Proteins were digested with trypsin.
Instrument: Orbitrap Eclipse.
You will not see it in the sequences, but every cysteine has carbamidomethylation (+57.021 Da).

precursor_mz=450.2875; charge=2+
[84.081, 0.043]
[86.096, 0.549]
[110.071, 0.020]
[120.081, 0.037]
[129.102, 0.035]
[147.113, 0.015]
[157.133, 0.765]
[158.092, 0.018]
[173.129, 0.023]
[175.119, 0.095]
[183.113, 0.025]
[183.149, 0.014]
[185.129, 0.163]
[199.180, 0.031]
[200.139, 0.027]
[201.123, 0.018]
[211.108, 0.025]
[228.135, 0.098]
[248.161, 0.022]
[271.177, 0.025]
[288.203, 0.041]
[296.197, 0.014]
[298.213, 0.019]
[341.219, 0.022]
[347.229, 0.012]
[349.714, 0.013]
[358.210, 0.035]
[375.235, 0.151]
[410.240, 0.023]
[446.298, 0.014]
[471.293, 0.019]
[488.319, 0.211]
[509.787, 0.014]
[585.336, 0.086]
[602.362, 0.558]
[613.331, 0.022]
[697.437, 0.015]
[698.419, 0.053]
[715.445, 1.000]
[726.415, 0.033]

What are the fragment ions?
y1 = 175.12, y2 = 288.20, y3 = 375.24, y4 = 488.32, y5 = 602.36, y6 = 715.45, b2 = 185.13, b3 = 298.21, y1-NH3 = 158.09, y2-NH3 = 271.18, y3-NH3 = 358.21, y4-NH3 = 471.29, y5-NH3 = 585.34, y6-H2O = 697.44, y6-NH3 = 698.42, y6-NH3++ = 349.71, a2 = 157.13, int LS-CO = 173.13, int LS-H2O = 183.11, int LN-CO = 200.14, int LS = 201.12, int LN = 228.14, int ILN = 341.22, L/I immonium = 86.10

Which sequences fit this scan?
{"AILNLSLR": "confident, 99%"}

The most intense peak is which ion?
Identity of m/z 715.445: y6 - the last 6 residues (LNLSLR), charge 1+.

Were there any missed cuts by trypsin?
It has none.